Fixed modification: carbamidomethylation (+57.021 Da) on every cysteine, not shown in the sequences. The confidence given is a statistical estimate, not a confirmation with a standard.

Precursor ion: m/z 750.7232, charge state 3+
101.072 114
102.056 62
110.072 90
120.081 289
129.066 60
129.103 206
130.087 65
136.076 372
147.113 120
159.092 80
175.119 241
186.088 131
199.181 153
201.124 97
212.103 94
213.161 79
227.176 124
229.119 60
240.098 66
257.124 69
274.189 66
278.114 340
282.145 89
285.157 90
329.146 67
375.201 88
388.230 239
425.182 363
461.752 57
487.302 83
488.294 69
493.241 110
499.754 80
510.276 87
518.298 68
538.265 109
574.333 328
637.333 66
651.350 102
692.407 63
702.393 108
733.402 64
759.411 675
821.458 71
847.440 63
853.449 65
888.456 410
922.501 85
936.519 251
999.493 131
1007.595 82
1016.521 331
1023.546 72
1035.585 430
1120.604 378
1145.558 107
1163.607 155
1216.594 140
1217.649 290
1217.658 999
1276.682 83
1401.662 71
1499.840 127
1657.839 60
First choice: YNFILVVGQAEQEGQSVNVR [0.99]
PTMs: none; Chemical formula: C99H156N28O32; Mass error: +1.7 ppm; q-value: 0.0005; Source protein: threonine--tRNA ligase (Tb05.28F8.150, Q57W54); Residues: 750-769; Species: Trypanosoma brucei; Stretches of unproven order: Y1-N2, G8-Q9
What each peak is:
mz,ion
175.119,y1
274.189,y2
388.230,y3
487.302,y4
574.333,y5
702.393,y6
759.411,y7
888.456,y8
1016.521,y9
1145.558,y10
1216.594,y11
1401.662,y13
278.114,b2
425.182,b3
538.265,b4
651.350,b5
999.493,y9-NH3
499.754,y9-H2O++
733.402,b6-NH3
510.276,a4
186.088,int. GQ
199.181,int. IL-CO
213.161,int. LV
227.176,int. IL
257.124,int. GQA
285.157,int. VGQ
329.146,int. QAE
375.201,int. NFI
101.072,immonium Q
102.056,immonium E
120.081,immonium F
136.076,immonium Y

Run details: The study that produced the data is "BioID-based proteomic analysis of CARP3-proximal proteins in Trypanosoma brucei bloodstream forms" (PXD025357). The sample analysed here came from Trypanosoma brucei. The sample: material: cells; time: bloodstream form. Cleaved with trypsin. The instrument used was Q Exactive. Where isotope peaks gave a fragment's charge, it was converted to its singly charged m/z.